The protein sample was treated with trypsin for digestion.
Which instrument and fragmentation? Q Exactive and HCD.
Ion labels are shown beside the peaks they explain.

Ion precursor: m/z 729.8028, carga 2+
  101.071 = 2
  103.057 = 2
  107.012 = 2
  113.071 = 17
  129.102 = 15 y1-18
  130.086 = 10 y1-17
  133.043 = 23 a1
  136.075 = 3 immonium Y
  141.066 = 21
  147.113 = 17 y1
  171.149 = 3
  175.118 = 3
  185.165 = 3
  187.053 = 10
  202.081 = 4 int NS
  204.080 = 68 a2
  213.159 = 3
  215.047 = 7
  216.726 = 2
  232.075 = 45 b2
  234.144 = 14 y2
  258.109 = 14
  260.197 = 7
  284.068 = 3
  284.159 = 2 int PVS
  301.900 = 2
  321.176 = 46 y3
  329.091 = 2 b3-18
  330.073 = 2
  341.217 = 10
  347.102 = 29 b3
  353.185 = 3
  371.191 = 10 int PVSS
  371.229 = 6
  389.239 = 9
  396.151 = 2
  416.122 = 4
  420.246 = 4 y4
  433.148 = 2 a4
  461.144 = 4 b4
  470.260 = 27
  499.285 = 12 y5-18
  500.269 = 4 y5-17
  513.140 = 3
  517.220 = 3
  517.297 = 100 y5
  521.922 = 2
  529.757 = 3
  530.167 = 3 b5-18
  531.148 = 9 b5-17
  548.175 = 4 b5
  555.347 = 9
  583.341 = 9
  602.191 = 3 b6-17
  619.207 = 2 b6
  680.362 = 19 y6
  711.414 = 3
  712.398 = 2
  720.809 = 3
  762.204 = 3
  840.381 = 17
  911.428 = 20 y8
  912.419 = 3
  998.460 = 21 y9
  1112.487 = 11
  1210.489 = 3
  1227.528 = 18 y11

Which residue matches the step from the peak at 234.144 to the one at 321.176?
Measured gap 87.032 versus residue mass 87.032: a match to serine (S).

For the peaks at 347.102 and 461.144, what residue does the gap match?
The gap comes to 114.042. The residue that fits is asparagine (N), residue mass 114.043.

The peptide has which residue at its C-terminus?
Lysine (K).

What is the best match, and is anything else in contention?
#1 C[Carbamidomethyl]ADNSAC[Carbamidomethyl]YPVSSK [firm, 99%]

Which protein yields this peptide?
MAM domain-containing protein (TRIADDRAFT_64188, B3S5U0, Trichoplax adhaerens), residues 2059 to 2071.

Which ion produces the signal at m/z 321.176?
The peak at m/z 321.176 is the ion y3, which here means the last 3 residues (SSK), charge 1+.

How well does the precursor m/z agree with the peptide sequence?
Theory gives m/z 729.8030; the error is then -0.3 ppm.

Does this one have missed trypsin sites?
Zero missed sites.